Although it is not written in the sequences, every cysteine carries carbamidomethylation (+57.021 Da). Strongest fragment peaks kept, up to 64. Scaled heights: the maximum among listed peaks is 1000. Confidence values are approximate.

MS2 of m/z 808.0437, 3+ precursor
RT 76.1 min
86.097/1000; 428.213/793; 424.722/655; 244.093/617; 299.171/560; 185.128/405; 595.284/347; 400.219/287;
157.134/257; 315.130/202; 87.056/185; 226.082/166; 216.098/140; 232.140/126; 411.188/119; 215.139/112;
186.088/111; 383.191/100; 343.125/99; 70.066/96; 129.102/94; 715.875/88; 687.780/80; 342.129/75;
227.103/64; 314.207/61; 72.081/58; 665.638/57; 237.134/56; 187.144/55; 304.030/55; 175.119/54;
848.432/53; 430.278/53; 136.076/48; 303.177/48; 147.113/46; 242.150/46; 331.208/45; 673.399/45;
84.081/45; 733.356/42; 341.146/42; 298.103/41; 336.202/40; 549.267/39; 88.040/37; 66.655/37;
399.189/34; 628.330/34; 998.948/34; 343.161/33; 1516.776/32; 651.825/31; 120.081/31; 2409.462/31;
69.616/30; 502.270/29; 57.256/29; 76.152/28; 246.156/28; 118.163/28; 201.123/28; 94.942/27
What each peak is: 175.119 = y1+ | 232.140 = y2+ | 595.284 = y5+ | 848.432 = y7+ | 424.722 = y7++ | 651.825 = y11++ | 733.356 = y12++ | 185.128 = b2+ | 299.171 = b3+ | 428.213 = b4+ | 411.188 = b4-NH3+ | 157.134 = a2+ | 400.219 = a4+ | 186.088 = int. AN | 216.098 = int. NE-CO | 226.082 = int. NE-H2O | 227.103 = int. EP | 244.093 = int. NE | 315.130 = int. ANE | 341.146 = int. NEP | 342.129 = int. PED | 70.066 = imm(P) | 86.097 = imm(L/I) | 87.056 = imm(N) | 88.040 = imm(D) | 120.081 = imm(F) | 136.076 = imm(Y)
Candidates, best first: {"IANEPEDSTYIPEDPREFSGR": "90%"}
Monoisotopic mass: 2421.1084 Da
Error: +0.3 ppm
Backbone bonds with an ion: 9 of 20
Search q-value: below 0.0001
Organism: Cryptococcus neoformans

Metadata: Organism: Cryptococcus neoformans VNI. Experimental condition: strain: clinical isolate 2807 (VNI); material: cytoplasmic protein extract of yeast cells; medium: minimal medium. Proteolysis: trypsin. Analysis was carried out on Q Exactive HF.